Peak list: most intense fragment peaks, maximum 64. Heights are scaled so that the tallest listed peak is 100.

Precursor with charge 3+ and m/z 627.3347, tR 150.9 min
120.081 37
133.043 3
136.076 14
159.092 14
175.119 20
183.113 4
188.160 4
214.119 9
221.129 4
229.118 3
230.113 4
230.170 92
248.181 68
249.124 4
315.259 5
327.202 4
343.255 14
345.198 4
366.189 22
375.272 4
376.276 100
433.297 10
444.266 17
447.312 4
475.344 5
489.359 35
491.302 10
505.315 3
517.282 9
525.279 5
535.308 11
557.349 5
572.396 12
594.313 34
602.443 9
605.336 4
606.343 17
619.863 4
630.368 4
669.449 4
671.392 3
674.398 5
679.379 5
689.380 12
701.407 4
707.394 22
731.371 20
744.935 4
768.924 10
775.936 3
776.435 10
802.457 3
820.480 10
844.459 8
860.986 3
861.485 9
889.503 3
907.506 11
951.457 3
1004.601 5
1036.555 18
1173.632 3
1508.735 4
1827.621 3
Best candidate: (+229.16)-GTFATLSELHCDK(+229.16) (99%)
Modified residues: a TMT 6/10/11-plex tag on the N-terminus and a TMT 6/10/11-plex tag on K13 | Elemental formula: C77[13C]8H136N18[15N]2O25S | Explained intensity: 54% | Cleavages seen: 10 of 12 | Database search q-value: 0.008 | Protein match: Hemoglobin subunit beta (HBB, P68871) | Residues: 84-96 | Species: Homo sapiens | Residues whose order the peaks leave open: G1-F3
Annotated peaks:
120.081 → F immonium
221.129 → internal-TF-CO
230.170 → intact tag
249.124 → internal-TF
366.189 → y(4)^2
376.276 → y(1)
491.302 → y(2)
535.308 → b(3)
594.313 → y(3)
606.343 → b(4)
689.380 → b(5)-H2O
707.394 → b(5)
731.371 → y(4)
802.457 → b(6)-H2O
820.480 → b(6)
844.459 → y(5)
889.503 → b(7)-H2O
907.506 → b(7)
1036.555 → b(8)

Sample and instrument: In terms of species, the sample is from Homo sapiens. Recorded for this sample: material: lung tissue; clinical group: never-smoker lung adenocarcinoma without EGFR or ALK alteration; extract: tryptic peptides, high-pH reversed-phase fraction, global proteome; fraction: 15. Protease: trypsin. Tandem mass spectra were obtained on Q Exactive by means of HCD fragmentation.